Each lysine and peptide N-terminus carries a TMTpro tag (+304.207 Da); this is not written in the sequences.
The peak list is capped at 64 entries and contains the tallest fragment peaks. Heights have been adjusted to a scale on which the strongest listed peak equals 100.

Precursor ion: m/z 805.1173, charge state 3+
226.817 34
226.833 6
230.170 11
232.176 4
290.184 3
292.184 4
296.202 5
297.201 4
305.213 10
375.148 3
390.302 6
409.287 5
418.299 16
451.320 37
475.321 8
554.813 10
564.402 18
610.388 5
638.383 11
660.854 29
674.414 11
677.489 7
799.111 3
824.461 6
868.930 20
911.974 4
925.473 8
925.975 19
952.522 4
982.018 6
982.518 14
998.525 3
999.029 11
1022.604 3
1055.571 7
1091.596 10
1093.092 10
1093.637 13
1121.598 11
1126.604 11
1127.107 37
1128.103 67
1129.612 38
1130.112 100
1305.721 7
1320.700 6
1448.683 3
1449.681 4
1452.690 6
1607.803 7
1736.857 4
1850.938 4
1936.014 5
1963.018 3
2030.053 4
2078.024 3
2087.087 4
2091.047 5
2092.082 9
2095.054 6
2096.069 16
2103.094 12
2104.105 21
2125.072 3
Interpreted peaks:
  451.320 y1
  564.402 y2
  677.489 y3
  1022.604 y6
  1093.637 y7
  1305.721 y9
  998.525 y14++
  418.299 b1
  475.321 b2
  638.383 b3
  824.461 b4
  952.522 b5
  554.813 b6++
  1320.700 b8
  660.854 b8++
  1607.803 b11
  1736.857 b12
  868.930 b12++
  925.473 b13++
  1963.018 b14
  982.018 b14++
  1091.596 b6-NH3
  390.302 a1
  610.388 a3
  799.111 precursor-H2O+++
  305.213 cleaved tag
  982.518 b14++ 13C
Proposed sequence: LGYWQRPDATDEIIK - firm
Precursor mass error: +0.1 ppm
Explained intensity: 35%
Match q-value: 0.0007
Peptide ends: one end was not made by the enzyme

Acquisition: Proteolysis was carried out with trypsin. The spectra were recorded on Orbitrap Fusion Lumos.